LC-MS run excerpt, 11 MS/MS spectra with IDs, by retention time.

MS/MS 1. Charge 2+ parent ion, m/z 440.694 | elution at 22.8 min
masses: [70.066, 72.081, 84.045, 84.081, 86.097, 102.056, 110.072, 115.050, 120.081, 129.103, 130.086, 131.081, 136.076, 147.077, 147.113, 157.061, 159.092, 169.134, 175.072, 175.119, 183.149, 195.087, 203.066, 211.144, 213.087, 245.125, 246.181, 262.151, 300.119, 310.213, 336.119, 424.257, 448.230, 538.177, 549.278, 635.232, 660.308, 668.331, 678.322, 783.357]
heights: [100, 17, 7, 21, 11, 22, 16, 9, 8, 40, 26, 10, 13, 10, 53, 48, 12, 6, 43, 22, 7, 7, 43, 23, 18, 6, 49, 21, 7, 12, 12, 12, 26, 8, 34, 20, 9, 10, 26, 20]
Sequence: SDETWSR
Certainty: near certain
Alternatives: none close
Protein match: Nematode cuticle collagen N-terminal domain-containing protein (col-184, Q19470)
Residues whose order the peaks leave open: S1-D2
Fragment matches:
ion	m/z
immonium E-18	84.05
immonium E	102.06
immonium W	159.09
a2	175.07
y1	175.12
b2	203.07
y2-17	245.13
y2	262.15
y3	448.23
y4	549.28
y5-18	660.31
y5	678.32

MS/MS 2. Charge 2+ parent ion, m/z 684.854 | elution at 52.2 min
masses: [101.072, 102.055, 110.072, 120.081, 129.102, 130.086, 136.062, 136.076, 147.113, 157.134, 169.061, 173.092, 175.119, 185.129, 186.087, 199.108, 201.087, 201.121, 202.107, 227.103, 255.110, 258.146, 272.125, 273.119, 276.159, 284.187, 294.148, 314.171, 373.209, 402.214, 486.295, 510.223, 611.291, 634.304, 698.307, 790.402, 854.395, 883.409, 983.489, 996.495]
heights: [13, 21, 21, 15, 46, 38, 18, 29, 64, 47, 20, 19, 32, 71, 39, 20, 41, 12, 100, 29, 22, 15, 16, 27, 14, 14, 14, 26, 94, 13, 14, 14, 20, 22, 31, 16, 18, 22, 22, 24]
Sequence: GQSLGHTAMLPEK
Certainty: near certain
Alternatives: none close
Protein match: ATP-dependent zinc metalloprotease YME1 homolog (ymel-1, P54813)
Residues whose order the peaks leave open: G1-Q2, L4-M9
Fragment matches:
ion	m/z
immonium Q	101.07
immonium E	102.06
immonium H	110.07
y1-18	129.10
y1-17	130.09
y1	147.11
b2-17	169.06
b2	186.09
b3-18	255.11
y2-18	258.15
b3	273.12
y2	276.16
y3	373.21
y4	486.30
b9	883.41
b10	996.50

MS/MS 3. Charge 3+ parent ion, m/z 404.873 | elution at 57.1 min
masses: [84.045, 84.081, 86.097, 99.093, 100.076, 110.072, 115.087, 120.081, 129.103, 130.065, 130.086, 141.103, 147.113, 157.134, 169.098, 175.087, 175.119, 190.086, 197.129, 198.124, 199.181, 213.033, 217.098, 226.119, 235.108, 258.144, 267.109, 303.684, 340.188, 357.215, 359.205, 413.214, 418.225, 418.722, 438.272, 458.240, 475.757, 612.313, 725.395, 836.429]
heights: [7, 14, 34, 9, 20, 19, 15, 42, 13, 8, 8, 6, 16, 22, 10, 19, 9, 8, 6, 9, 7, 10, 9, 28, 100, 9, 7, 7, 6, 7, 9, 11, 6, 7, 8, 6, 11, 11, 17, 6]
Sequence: DFPQLAQHEK
Certainty: near certain
Alternatives: none close
Protein match: NADH dehydrogenase [ubiquinone] 1 beta subcomplex subunit 3 (ndub-3, Q18095)
Residues whose order the peaks leave open: D1-F2, P3-Q4, A6-Q7, H8-E9
Fragment matches:
ion	m/z
immonium E-18	84.05
immonium K-17	84.08
immonium L/I	86.10
immonium H	110.07
immonium F	120.08
y1-18	129.10
y1-17	130.09
y1	147.11
PQ-28 internal	198.12
PQ internal	226.12
a2	235.11
y2-18	258.14
HE internal	267.11
y3	413.21
y7-18^2+	418.23
y7-17^2+	418.72
y8^2+	475.76
y5	612.31
y6	725.40
y7-17	836.43

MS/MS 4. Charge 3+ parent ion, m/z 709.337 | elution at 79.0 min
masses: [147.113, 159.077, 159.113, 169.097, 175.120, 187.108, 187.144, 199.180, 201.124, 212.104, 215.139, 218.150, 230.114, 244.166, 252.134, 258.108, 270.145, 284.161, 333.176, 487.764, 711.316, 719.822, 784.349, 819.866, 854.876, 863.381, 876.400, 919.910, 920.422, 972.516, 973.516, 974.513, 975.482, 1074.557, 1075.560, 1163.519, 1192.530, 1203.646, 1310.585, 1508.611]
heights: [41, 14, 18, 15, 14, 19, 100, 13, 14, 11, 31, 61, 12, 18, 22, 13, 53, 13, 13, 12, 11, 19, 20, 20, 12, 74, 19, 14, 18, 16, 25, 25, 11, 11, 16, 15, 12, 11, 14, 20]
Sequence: VSTISAEQFNEMRGNEDAK
Certainty: near certain
Alternatives: none close
Protein match: La-related protein 1 (larp-1, D5MCN2)
Residues whose order the peaks leave open: V1-S2, N10-E11, M12-E16
Fragment matches:
ion	m/z
y1	147.11
SA internal	159.08
a2	159.11
b2-18	169.10
b2	187.11
TI-28 internal	187.14
y2-17	201.12
TI internal	215.14
y2	218.15
EQ-28 internal	230.11
EQ internal	258.11
b3-18	270.15
y3	333.18
y12-17^2+	711.32
y12^2+	719.82
y13^2+	784.35
y14^2+	819.87
y15-17^2+	854.88
y15^2+	863.38
y16^2+	919.91
y8	920.42
y10	1163.52
y11	1310.59

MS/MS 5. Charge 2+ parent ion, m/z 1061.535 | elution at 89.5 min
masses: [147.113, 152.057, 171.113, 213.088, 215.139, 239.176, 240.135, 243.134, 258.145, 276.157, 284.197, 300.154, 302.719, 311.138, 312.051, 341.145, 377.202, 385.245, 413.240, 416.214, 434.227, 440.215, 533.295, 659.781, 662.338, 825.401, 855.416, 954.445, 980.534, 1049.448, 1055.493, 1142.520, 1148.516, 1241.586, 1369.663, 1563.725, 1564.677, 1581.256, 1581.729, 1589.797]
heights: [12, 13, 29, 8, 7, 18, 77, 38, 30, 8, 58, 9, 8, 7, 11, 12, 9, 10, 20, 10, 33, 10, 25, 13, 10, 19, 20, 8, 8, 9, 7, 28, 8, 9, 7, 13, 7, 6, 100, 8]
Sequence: GLLEKPDQVSTEYEVGTEK
Certainty: near certain
Alternatives: none close
Protein match: rRNA biogenesis protein RRP5 (let-716, Q18038)
Residues whose order the peaks leave open: G1-L2, P6-D7
Fragment matches:
ion	m/z
y1	147.11
b2	171.11
PD internal	213.09
LE-28 internal	215.14
LE internal	243.13
y2-18	258.15
y2	276.16
b3	284.20
PDQ internal	341.15
y3	377.20
a4	385.25
b4	413.24
y4-18	416.21
y4	434.23
PDQV internal	440.22
y5	533.30
y6	662.34
y7	825.40
y15^2+	855.42
y8	954.45
b9	980.53
y9	1055.49
y10	1142.52
y11	1241.59
y12	1369.66
y14-18	1563.73
y14	1581.73

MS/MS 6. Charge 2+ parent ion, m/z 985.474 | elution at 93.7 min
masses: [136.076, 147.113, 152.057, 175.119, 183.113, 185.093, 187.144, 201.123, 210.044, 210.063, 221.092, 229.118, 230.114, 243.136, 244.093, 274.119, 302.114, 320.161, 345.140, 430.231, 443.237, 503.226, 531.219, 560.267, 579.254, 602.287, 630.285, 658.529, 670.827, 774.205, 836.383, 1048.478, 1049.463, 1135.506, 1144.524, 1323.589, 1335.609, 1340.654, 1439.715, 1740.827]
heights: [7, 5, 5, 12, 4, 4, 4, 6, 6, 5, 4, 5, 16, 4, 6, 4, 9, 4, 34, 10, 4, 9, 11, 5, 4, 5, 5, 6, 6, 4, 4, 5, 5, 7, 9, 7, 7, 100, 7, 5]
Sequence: TQDWVPVNNEQNELQR
Certainty: very likely
Alternatives: none close
Protein match: Prion-like-(Q/N-rich)-domain-bearing protein (CELE_Y43F8B.1, B7FAR9)
Residues whose order the peaks leave open: T1-Q2, P6-V7, N8-Q15
Fragment matches:
ion	m/z
y1	175.12
b2	230.11
EL internal	243.14
QD internal	244.09
DW-28 internal	274.12
DW internal	302.11
b3	345.14
a4	503.23
b4	531.22
b5	630.29
y11^2+	670.83
y9	1144.52
y11	1340.65
y12	1439.72
y14	1740.83

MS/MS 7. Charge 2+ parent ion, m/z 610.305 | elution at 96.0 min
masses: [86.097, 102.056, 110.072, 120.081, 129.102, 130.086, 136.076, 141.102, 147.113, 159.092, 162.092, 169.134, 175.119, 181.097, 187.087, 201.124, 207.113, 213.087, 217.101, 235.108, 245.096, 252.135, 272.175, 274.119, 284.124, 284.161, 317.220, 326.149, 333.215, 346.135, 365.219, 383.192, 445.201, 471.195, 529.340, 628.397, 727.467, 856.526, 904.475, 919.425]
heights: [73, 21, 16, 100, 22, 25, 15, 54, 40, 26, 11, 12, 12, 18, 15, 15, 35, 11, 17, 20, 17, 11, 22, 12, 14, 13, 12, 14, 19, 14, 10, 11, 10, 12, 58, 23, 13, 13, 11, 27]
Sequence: M[+15.9949]PAFEVPDAVK
Certainty: very likely
Alternatives: none close
Protein match: Large ribosomal subunit protein mL37 (mrpl-37, O18199)
Residues whose order the peaks leave open: M1-P2, F4-D8, A9-V10
Fragment matches:
ion	m/z
immonium E	102.06
immonium F	120.08
y1-18	129.10
y1-17	130.09
y1	147.11
b2-64	181.10
a2	217.10
b2	245.10
b3-64	252.14
PDA internal	284.12
y3	317.22
VPDA internal	383.19
y8	904.48

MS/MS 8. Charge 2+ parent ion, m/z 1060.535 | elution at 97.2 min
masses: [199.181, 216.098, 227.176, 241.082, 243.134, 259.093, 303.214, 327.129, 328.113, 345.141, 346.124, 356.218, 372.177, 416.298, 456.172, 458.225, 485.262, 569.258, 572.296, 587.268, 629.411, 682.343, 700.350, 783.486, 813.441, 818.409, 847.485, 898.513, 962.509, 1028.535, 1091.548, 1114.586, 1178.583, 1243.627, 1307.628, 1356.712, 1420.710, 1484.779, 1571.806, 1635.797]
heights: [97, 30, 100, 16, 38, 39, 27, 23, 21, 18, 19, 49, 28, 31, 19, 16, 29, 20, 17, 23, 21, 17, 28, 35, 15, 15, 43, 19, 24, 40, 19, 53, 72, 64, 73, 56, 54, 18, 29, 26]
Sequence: LLEESQLESEDAM[+15.9949]NVLRK
Certainty: near certain
Alternatives: none close
Protein match: Paramyosin (unc-15, P10567)
Residues whose order the peaks leave open: A12-M13, N14-V15, R17-K18
Fragment matches:
ion	m/z
a2	199.18
SQ internal	216.10
b2	227.18
EE-18 internal	241.08
LE internal	243.13
EE internal	259.09
y2	303.21
ESQ-18 internal	327.13
EES-18 internal	328.11
ESQ internal	345.14
EES internal	346.12
b3	356.22
LEE internal	372.18
y3	416.30
ESQL internal	458.23
b4	485.26
b5	572.30
y5	629.41
b6-18	682.34
b6	700.35
y7-64	783.49
b7	813.44
y14^2+	818.41
y7	847.49
y8-64	898.51
y8	962.51
precursor-64^2+	1028.54
y9	1091.55
y10-64	1114.59
y10	1178.58
y11-64	1243.63
y11	1307.63
y12-64	1356.71
y12	1420.71
y13-64	1484.78
y14-64	1571.81
y14	1635.80

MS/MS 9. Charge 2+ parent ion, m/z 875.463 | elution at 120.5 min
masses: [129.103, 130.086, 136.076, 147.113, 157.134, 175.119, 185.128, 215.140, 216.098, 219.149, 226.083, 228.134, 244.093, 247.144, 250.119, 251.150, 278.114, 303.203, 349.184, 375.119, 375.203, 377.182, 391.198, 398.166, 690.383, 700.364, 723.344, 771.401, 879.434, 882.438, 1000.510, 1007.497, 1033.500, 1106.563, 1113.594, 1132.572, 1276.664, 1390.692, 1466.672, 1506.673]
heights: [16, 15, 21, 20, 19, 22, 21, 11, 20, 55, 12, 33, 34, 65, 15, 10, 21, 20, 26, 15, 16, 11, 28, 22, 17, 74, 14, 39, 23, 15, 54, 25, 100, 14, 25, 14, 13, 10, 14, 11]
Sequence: VFINYITQAPNADGVK
Certainty: near certain
Alternatives: none close
Protein match: Probable methylenetetrahydrofolate reductase (NADPH) (mthf-1, Q17693)
Residues whose order the peaks leave open: V1-F2, T7-Q8, P10-D13, G14-V15
Fragment matches:
ion	m/z
y1-18	129.10
y1-17	130.09
immonium Y	136.08
y1	147.11
IT internal	215.14
a2	219.15
IN internal	228.13
ADG internal	244.09
b2	247.14
NY-28 internal	250.12
NY internal	278.11
y3	303.20
FIN internal	375.20
INY internal	391.20
PNAD internal	398.17
y7	700.36
y8	771.40
y9-17	882.44
y10	1000.51
y11	1113.59
y12	1276.66
y13	1390.69

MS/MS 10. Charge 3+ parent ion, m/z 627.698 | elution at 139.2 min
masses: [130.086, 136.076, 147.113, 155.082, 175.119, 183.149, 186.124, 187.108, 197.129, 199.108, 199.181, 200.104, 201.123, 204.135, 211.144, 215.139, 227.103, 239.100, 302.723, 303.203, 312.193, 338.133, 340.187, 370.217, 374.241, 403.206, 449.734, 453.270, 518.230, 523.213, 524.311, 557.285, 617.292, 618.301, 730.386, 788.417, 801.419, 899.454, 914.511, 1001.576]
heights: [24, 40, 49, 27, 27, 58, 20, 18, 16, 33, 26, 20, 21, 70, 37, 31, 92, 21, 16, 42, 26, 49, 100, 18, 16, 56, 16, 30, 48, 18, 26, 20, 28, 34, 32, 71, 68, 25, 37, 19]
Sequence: LPGPPAHPIFGNLGPIVGK
Certainty: very likely
Alternatives: none close
Protein match: Cytochrome P450 (cyp-29a2, G5EC97)
Residues whose order the peaks leave open: L1-P2, G3-I9, F10-I16
Fragment matches:
ion	m/z
y1-17	130.09
y1	147.11
a2	183.15
y2-18	186.12
y2-17	187.11
y2	204.14
b2	211.14
y3	303.20
PGPPAH internal	557.29
y10	1001.58

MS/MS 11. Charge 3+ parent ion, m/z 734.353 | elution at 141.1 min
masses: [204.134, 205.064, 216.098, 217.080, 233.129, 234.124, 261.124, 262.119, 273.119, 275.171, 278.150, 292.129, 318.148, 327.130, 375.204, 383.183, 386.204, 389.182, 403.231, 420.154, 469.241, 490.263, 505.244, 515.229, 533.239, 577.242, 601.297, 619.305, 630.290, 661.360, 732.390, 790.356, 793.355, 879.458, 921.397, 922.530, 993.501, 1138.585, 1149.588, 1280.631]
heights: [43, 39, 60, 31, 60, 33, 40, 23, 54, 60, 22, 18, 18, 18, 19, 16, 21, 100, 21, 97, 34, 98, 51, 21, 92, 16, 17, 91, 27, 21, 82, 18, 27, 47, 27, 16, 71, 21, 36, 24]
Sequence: SQGM[+15.9949]IPYQMGVNFLESQAGK
Certainty: near certain
Alternatives: none close
Protein match: Calponin-like protein OV9M (clik-1, Q23050)
Residues whose order the peaks leave open: S1-Q2, G10-V11, G19-K20
Fragment matches:
ion	m/z
y2	204.13
GM[+15.9949] internal	205.06
b2	216.10
ES internal	217.08
PY-28 internal	233.13
NF-28 internal	234.12
PY internal	261.12
NF internal	262.12
b3	273.12
y3	275.17
YQ internal	292.13
GM[+15.9949]I internal	318.15
NFL internal	375.20
y4-17	386.20
PYQ internal	389.18
y4	403.23
b4	420.15
b5-64	469.24
y5	490.26
a5	505.24
b5-18	515.23
b5	533.24
PYQMG internal	577.24
y6-18	601.30
y6	619.31
b6	630.29
y7	732.39
b7	793.36
y8	879.46
y9	993.50
y11	1149.59
y12	1280.63

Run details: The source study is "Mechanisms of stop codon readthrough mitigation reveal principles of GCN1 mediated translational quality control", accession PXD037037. The study covers Caenorhabditis elegans and Homo sapiens. Enzyme: trypsin. MS/MS on Q Exactive HF, fragmentation by HCD.